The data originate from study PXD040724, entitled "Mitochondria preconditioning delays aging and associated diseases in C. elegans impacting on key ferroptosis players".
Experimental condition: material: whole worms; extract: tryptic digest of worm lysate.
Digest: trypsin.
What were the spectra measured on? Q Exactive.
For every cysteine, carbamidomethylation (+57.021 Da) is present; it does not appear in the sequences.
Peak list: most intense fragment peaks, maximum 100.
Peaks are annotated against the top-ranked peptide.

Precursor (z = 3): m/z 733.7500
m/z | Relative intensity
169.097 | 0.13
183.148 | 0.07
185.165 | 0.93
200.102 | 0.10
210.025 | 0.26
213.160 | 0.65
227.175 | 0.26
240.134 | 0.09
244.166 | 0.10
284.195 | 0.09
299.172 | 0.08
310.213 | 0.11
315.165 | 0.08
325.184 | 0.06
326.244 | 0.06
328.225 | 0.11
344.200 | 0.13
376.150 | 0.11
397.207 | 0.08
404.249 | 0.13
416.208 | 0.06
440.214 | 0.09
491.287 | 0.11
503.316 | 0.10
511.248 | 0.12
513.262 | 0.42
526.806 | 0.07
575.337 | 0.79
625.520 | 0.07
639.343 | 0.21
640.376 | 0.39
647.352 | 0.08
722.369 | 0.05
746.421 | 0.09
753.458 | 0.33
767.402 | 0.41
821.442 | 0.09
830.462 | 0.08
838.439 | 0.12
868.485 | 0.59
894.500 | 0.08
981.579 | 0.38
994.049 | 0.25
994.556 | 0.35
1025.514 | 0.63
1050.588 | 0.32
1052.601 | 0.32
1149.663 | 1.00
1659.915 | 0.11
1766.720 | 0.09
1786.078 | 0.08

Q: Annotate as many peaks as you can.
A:
m/z 169.097: AP internal
m/z 185.165: a2
m/z 200.102: AQ internal
m/z 213.160: b2
m/z 240.134: APA internal
m/z 284.195: b3
m/z 299.172: VAQ internal
m/z 325.184: PIN internal
m/z 397.207: PAID internal
m/z 404.249: y4
m/z 440.214: PIND internal
m/z 491.287: y9^2
m/z 503.316: y5
m/z 511.248: PINDA internal
m/z 526.806: y10^2
m/z 575.337: y11^2
m/z 640.376: y6
m/z 647.352: PAIDLH internal
m/z 753.458: y7
m/z 821.442: y16-18^2
m/z 830.462: y16^2
m/z 868.485: y8
m/z 894.500: y17^2
m/z 981.579: y9
m/z 994.049: y19^2
m/z 994.556: y19^2 M+1
m/z 1050.588: b10
m/z 1052.601: y10
m/z 1149.663: y11
m/z 1659.915: y16

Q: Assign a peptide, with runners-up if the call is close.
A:
1) LVAQKPINDAPAIDLHVGSIK	0.90

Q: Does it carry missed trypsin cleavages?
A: It has none.

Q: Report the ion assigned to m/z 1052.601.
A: Ion: y10. m/z: 1052.601. Corresponds to the last 10 residues (AIDLHVGSIK), charge 1+.

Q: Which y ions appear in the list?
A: y4, y5, y6, y7, y8, y9, y10, y11, y16, y17 and y19.